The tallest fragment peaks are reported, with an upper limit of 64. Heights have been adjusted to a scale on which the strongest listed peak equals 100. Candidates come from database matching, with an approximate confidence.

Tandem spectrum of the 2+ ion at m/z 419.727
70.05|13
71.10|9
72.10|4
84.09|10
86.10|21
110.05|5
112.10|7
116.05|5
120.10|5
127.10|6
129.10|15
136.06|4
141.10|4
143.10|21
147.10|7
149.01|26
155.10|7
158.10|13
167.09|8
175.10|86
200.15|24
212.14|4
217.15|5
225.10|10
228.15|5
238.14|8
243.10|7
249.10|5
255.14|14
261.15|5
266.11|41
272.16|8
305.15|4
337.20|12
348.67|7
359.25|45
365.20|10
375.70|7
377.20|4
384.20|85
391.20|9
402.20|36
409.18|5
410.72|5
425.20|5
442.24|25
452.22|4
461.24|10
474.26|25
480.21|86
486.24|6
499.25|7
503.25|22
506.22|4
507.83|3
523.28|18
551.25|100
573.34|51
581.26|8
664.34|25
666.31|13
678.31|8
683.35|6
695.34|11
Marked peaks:
mz,ion
359.25,y3
474.26,y4
573.34,y5
365.20,b3
551.25,b5
664.34,b6
337.20,a3
86.10,L/I immonium
Hits:
1. (cam)-AHVDALR - 25%
2. AH(cam)VDALR - 25%
3. anything else - 50%

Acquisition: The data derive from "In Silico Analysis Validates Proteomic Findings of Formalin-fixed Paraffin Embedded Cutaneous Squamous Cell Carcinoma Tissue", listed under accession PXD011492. Sample source (organism): Homo sapiens. The study profiles the proteome of cutaneous squamous cell carcinoma against normal skin using formalin-fixed paraffin-embedded, laser-capture microdissected tissue. Tumor and matched normal skin from the same patients were analysed by label-free LC-MS/MS, and the altered proteins were checked against public protein and gene expression databases. Sample conditions: material: skin tissue, formalin-fixed paraffin-embedded, laser-capture microdissected; clinical group: cutaneous squamous cell carcinoma tumor. The peptides result from digestion with trypsin. Acquisition was done on LTQ Orbitrap.